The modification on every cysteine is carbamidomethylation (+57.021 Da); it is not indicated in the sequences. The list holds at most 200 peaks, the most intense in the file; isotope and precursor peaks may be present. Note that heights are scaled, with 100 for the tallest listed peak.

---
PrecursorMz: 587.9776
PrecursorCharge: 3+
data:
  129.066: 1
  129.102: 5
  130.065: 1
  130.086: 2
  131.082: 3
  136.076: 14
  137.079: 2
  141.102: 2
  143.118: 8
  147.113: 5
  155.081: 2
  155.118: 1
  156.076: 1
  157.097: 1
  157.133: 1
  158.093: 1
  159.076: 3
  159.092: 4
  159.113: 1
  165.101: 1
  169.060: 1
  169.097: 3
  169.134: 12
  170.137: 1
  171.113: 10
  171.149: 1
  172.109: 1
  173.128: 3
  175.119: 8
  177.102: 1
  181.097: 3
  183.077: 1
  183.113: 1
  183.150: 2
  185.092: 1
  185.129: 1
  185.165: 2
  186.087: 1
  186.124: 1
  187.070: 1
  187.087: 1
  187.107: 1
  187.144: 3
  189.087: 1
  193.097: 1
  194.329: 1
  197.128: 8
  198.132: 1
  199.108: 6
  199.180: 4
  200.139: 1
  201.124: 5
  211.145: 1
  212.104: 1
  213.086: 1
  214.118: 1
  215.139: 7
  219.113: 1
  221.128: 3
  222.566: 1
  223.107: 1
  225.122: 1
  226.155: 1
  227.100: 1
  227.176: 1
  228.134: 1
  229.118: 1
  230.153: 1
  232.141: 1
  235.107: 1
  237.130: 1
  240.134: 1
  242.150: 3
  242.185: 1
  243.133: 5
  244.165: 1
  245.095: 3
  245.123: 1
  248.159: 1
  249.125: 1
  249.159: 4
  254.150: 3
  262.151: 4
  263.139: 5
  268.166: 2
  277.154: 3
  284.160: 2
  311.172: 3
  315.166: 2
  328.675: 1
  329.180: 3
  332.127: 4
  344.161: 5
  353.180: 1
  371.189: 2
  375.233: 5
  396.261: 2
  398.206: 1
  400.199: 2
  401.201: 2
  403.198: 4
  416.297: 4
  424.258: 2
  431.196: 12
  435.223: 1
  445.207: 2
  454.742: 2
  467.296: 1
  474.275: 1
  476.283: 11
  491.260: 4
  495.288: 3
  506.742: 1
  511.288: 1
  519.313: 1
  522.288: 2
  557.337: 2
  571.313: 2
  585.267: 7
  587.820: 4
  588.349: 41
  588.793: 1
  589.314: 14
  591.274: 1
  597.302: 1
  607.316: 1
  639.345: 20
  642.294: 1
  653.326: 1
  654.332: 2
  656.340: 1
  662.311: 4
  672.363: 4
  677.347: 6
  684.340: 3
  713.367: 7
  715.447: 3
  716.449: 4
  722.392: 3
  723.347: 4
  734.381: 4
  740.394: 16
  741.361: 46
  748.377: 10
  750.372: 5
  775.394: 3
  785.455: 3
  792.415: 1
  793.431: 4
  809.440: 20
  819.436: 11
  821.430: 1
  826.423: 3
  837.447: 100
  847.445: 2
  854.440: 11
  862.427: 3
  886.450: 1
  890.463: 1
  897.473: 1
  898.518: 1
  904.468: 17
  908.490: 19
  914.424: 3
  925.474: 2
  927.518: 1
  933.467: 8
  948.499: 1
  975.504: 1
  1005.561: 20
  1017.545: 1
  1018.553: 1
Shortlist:
1. SPM(ox)VPGVGIAPTYTISR, 99%
Modifications: oxidation on M3
Elemental formula: C78H128N20O24S
Monoisotopic mass: 1760.9131 Da
Backbone bonds with an ion: 14 of 16
Protein: Linoleate diol synthase (SMACR_09193, A0A8S9A3N1)
Position in protein: 596-612
Residues whose order the peaks leave open: S1-P2, P5-G6
Assigned peaks: 837.45 y7 | 741.36 b8 | 639.35 y5 | 908.49 y8 | 740.39 y6 | 136.08 Imm-Y | 169.13 int. VP-CO | 431.20 b4 | 476.28 y4 | 854.44 b9 | 819.44 y7-H2O | 171.11 int. GI | 175.12 y1 | 197.13 int. VP | 143.12 int. GI-CO | 215.14 int. TI | 585.27 b6 | 713.37 a8 | 199.11 int. PT | 344.16 int. PM(ox)V | 375.23 y3 | 201.12 int. IS | 403.20 a4 | 262.15 y2 | 332.13 b3 | 723.35 b8-H2O | 187.14 int. TI-CO | 173.13 int. IS-CO | 311.17 y5-H2O²⁺ | 684.34 b7 | 254.15 int. VPG | 245.10 int. PM(ox) | 722.39 y6-H2O | 242.15 int. GIA | 181.10 int. PT-H2O | 169.10 int. AP | 141.10 int. AP-CO | 925.47 b10 | 155.08 int. PG | 137.08 Imm-Y isotope | 454.74 y8²⁺ | 424.26 int. PGVGI | 214.12 int. GVG | 157.13 int. IA-CO | 597.30 int. PM(ox)VPGV | 890.46 y8-H2O | 170.14 int. VP-CO isotope | 245.12 y2-NH3 | 158.09 y1-NH3 | 511.29 y9²⁺ | 185.09 b2 | 656.34 a7 | 185.13 int. IA | 183.11 int. IS-H2O | 198.13 int. VP isotope | 157.10 a2

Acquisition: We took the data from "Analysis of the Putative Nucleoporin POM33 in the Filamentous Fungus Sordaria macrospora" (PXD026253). Organism of origin: Sordaria macrospora. Mycelium grown 3 d in liquid BMM; anti-TagRFP-T immunoprecipitation on Protein G Dynabeads; SDS-PAGE, lanes cut into 4 pieces, tryptic in-gel digestion, C18 StageTips; nanoLC C18 94 min gradient, Q Exactive HF, top10 HCD DDA; MaxQuant LFQ. The sample: material: mycelium; medium: biomalt maize medium (BMM), liquid; time: 3 days growth; extract: anti-TagRFP-T pulldown, in-gel tryptic digest. Protein digestion was performed with trypsin. The spectra were recorded on Q Exactive HF. Charge deconvolution was applied to those fragments whose charge was readable.